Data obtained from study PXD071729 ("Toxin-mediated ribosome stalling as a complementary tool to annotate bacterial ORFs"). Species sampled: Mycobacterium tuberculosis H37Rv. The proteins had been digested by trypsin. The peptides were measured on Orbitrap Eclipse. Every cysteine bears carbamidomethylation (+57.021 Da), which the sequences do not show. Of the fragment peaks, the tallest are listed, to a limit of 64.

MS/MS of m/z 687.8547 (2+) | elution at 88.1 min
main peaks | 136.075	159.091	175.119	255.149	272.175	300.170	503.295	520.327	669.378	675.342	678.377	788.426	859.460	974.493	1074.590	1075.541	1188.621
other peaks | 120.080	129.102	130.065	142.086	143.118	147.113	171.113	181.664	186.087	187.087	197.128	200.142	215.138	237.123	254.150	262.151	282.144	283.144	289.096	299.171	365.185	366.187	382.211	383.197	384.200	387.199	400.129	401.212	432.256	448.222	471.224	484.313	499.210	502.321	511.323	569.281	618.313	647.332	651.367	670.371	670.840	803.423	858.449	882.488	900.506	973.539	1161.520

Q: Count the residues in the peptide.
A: It has 13 residues.

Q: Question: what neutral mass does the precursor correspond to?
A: Result 1373.695 Da; calc: (m/z − 1.00728) × 2.

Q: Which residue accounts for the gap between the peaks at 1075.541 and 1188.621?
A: Subtraction gives 113.080, which matches the residue mass of leucine or isoleucine (L/I) (113.084).

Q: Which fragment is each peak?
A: y11 1075.541, y7 675.342, a2 272.175, y9 859.460, y8 788.426, y10 974.493, y5 503.295, b2 300.170, imm W 159.091, y12 1188.621, y1 175.119, internal LG-CO 143.118, internal LT 215.138, y4 432.256, internal LG 171.113, y2 262.151, internal LT-H2O 197.128

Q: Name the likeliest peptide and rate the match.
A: WLTDALGDAAVSR [very strong, 99%]